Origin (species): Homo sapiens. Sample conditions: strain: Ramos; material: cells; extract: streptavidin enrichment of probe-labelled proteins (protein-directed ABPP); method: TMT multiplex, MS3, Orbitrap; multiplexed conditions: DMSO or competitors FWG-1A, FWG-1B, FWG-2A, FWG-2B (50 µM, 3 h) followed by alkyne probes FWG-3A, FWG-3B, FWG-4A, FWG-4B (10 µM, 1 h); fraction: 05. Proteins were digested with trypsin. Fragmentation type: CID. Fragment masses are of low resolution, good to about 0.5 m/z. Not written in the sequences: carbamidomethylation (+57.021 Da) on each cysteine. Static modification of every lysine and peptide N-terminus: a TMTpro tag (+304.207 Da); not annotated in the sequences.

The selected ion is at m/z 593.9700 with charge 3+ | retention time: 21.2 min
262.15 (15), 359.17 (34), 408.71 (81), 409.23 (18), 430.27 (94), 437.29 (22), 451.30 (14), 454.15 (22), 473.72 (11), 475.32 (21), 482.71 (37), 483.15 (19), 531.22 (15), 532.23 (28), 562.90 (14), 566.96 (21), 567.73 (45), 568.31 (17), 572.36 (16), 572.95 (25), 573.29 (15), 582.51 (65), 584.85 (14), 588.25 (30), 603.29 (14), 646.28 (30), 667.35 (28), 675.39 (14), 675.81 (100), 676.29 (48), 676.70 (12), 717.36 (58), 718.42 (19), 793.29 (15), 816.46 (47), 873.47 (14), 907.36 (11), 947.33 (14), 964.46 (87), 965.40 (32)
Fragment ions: 262.15 [y2 +SR], 430.27 [y4 +PA], 531.22 [y5 +T], 646.28 [y6 +D], 793.29 [y7 +M(+15.99)], 907.36 [y8 +N], 454.15 [y8 2+], 964.46 [y9 +G], 482.71 [y9 2+], 532.23 [y10 2+ +V], 475.32 [b2 +AV], 603.29 [b3 +Q], 717.36 [b4 +N], 816.46 [b5 +V], 873.47 [b6 +G], 567.73 [b8 2+ +NM(+15.99)], 675.81 [b10 2+ +DT], 947.33 [y9-NH3], 473.72 [y9-H2O 2+], 588.25 [parent-H2O 3+], 718.42 [b4 isotope], 965.40 [y9 isotope]
Proposed sequence: AVQNVGNM(+15.99)DTPASR [0.99]
PTMs: oxidation on M8
Theoretical neutral mass: 1778.8906 Da
Precursor mass error: -1.4 ppm
Measured neutral mass: 1778.888 Da